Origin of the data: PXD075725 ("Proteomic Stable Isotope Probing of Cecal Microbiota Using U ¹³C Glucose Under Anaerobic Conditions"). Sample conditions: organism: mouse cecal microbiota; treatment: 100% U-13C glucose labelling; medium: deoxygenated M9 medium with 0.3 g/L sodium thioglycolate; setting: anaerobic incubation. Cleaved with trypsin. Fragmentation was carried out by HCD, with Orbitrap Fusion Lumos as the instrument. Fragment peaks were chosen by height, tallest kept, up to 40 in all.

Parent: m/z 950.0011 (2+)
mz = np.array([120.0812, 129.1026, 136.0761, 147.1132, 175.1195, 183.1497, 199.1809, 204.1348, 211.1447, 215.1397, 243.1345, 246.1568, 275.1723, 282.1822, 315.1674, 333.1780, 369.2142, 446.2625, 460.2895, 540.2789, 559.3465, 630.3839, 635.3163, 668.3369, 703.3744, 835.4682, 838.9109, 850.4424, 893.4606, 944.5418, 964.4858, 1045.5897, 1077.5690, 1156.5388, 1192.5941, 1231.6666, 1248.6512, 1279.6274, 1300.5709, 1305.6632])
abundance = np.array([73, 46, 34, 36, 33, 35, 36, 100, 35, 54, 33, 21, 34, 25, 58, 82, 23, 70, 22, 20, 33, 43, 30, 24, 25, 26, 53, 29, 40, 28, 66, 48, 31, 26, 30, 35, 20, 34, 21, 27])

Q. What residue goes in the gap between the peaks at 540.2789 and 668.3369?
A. Taking the difference yields 128.0580, in agreement with glutamine (Q), residue mass 128.0586.

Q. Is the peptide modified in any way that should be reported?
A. Modifications to report: none.

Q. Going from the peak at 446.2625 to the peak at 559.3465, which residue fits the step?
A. Observed 113.0840, residue mass 113.0841, matched to leucine or isoleucine (L/I).

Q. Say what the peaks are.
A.
ion	m/z
y1 +K	147.1132
y2 +G	204.1348
y3 +E	333.1780
y4 +I	446.2625
y5 +L	559.3465
y6 +A	630.3839
y9 +SNI	944.5418
y10 +T	1045.5897
y11 +W	1231.6666
y17²⁺	893.4606
b2 +LP	211.1447
b3 +A	282.1822
b4 +S	369.2142
b6 +GN	540.2789
b7 +Q	668.3369
b11	1156.5388
y1-H2O	129.1026
y3-H2O	315.1674
a2	183.1497

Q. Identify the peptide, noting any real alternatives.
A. {"LPASGNQWTSNIALIEGK": "99%"}
Another precursor seems to contribute: ELFNNSDINFNETLAR, 2+, precursor 948.96. Ions: y1 175.1195, b2 243.1345, y2 246.1568, y4 460.2895, y6 703.3744, y7 850.4424, y8 964.4858, y9 1077.5690, y10 1192.5941, y11 1279.6274